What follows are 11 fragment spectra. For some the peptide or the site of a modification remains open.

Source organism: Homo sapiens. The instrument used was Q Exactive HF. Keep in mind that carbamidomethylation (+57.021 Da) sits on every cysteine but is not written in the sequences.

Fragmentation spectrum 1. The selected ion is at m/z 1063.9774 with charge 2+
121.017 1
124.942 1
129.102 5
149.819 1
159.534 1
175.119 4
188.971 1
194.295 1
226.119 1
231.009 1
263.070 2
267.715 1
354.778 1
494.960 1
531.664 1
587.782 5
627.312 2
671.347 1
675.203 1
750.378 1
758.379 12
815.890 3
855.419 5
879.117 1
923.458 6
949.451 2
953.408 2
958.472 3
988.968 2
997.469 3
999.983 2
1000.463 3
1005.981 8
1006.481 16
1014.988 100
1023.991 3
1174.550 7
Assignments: -
Peptide: unassigned

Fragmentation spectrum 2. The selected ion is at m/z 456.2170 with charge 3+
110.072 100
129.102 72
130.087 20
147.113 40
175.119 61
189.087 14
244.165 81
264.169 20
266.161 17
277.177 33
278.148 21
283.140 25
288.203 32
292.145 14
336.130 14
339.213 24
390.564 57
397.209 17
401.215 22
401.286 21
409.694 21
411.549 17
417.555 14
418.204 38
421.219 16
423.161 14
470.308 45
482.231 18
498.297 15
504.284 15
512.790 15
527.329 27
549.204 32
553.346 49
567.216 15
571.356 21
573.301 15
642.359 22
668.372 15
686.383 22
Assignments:
ion	m/z
y1	175.119
y2	288.203
y3	401.286
b2	266.161
b4	482.231
b5(2+)	292.145
y4-H3PO4	470.308
y5-H3PO4	571.356
y6-H3PO4	686.383
b5-H2O(2+)	283.140
H immonium	110.072
Peptide: HKSETDTS[Phospho]LIR
P(correct): 90%
Other possibilities: HKSETDT[Phospho]SLIR (5%)
The fragments leave the site open.

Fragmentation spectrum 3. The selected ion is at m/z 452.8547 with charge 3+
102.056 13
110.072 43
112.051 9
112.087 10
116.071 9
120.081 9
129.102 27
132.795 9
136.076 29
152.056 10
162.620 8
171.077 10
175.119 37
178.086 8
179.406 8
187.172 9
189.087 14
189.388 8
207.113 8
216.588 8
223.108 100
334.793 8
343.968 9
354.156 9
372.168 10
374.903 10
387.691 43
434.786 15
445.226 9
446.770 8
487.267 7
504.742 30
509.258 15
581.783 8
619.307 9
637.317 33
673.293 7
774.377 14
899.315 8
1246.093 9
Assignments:
ion	m/z
y1	175.119
y4-H3PO4	509.258
y5-H3PO4	637.317
y6-H3PO4	774.377
y6-H3PO4(2+)	387.691
y8-H3PO4(2+)	504.742
b7-H2O	899.315
a2	223.108
internal-SFH-H2O	354.156
internal-SFH	372.168
H immonium	110.072
R-NH3 immonium	112.087
F immonium	120.081
Y immonium	136.076
Peptide: SYSFHQS[Phospho]QHR
P(correct): 99%

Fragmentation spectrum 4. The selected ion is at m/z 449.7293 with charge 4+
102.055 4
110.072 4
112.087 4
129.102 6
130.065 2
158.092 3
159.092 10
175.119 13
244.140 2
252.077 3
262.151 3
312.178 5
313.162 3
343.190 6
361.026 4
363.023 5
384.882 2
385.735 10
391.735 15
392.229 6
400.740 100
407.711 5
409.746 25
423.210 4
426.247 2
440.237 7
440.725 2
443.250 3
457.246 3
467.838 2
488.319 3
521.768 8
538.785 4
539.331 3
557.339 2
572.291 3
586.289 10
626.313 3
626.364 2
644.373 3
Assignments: -
Peptide: no reliable match

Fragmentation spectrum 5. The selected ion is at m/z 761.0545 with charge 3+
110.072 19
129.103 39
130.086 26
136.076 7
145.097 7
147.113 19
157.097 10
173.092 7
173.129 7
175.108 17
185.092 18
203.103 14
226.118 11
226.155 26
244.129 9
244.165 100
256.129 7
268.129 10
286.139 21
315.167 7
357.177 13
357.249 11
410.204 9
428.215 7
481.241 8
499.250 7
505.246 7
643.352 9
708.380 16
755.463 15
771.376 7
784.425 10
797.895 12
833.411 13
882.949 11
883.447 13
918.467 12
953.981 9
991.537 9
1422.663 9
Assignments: -
Peptide: unassigned

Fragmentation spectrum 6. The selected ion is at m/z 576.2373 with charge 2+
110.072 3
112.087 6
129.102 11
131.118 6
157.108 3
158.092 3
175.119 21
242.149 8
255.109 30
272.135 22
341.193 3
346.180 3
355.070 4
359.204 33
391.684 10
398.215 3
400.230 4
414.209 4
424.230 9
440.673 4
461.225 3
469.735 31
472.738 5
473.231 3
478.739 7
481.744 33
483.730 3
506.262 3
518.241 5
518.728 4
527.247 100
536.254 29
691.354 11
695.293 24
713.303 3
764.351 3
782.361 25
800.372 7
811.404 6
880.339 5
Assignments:
ion	m/z
y1	175.119
y3	359.204
y7	880.339
y7(2+)	440.673
y8(2+)	518.728
b2	272.135
y1-H2O	157.108
y1-NH3	158.092
y7-H3PO4	782.361
y7-H3PO4(2+)	391.684
y8-H3PO4(2+)	469.735
b2-NH3	255.109
b6-H3PO4	695.293
a3	341.193
prec-H3PO4(2+)	527.247
R-NH3 immonium	112.087
Peptide: DRPPCS[Phospho]PSR
P(correct): 90%
Other possibilities: DRPPCSPS[Phospho]R (10%)
The fragments leave the site open.

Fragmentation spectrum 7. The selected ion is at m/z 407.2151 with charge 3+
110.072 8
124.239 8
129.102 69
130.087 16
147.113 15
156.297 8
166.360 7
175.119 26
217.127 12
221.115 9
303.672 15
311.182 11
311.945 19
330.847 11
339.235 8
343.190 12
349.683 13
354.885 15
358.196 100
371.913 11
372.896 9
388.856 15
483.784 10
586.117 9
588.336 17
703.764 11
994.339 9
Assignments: -
Peptide: not identified

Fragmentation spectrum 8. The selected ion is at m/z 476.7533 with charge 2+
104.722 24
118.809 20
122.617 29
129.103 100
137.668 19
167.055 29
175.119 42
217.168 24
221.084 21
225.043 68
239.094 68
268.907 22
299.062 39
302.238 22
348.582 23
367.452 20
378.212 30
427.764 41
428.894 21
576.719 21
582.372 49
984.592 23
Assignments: -
Peptide: no reliable match

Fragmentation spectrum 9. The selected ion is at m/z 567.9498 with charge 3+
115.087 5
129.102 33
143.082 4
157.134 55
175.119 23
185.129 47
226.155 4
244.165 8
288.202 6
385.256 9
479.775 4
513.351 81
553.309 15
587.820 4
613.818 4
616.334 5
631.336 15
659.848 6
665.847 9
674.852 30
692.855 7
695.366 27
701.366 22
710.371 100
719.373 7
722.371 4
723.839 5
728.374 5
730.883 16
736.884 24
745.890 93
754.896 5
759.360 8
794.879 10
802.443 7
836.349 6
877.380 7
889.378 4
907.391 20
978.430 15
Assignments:
ion	m/z
y1	175.119
y2	288.202
y3	385.256
y4	513.351
y7	802.443
y8(2+)	479.775
y9(2+)	553.309
y12(2+)	723.839
y13(2+)	759.360
y14(2+)	794.879
b2	185.129
y10-H3PO4(2+)	587.820
y11-H3PO4(2+)	631.336
y12-H3PO4(2+)	674.852
y13-H3PO4(2+)	710.371
y14-H3PO4(2+)	745.890
a2	157.134
internal-AA-CO	115.087
internal-AA	143.082
internal-KP	226.155
Peptide: IAASSS[Phospho]FRSSDKPIR
P(correct): 90%
Other possibilities: IAASS[Phospho]SFRSSDKPIR (10%)
The fragments leave the site open.

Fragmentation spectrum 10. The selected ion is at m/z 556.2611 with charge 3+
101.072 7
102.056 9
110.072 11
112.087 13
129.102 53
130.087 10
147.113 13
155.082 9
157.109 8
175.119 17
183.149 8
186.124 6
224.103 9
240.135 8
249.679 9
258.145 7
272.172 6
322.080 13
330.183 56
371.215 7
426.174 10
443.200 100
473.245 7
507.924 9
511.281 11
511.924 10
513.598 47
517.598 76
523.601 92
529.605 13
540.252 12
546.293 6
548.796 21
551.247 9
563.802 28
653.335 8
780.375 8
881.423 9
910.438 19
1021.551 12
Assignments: -
Peptide: unidentified

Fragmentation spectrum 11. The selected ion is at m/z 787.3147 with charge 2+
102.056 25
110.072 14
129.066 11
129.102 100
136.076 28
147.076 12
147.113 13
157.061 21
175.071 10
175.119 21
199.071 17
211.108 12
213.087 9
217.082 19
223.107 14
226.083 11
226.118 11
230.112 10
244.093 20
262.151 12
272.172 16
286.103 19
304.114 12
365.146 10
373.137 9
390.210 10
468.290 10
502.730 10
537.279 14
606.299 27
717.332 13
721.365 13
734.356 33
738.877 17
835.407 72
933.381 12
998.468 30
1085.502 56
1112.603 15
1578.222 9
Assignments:
ion	m/z
y1	175.119
y2	262.151
y3	390.210
y4	537.279
y7	933.381
b2	175.071
y5-H3PO4	606.299
y6-H3PO4	734.356
y7-H3PO4	835.407
y8-H3PO4	998.468
y9-H3PO4	1085.502
b2-H2O	157.061
b3-H2O	244.093
b4-H2O	373.137
a2	147.076
internal-SE-H2O	199.071
internal-SE	217.082
internal-TQ	230.112
internal-SSE-H2O	286.103
internal-SSE	304.114
E immonium	102.056
Y immonium	136.076
Peptide: SSSESYTQS[Phospho]FQSR
P(correct): 98%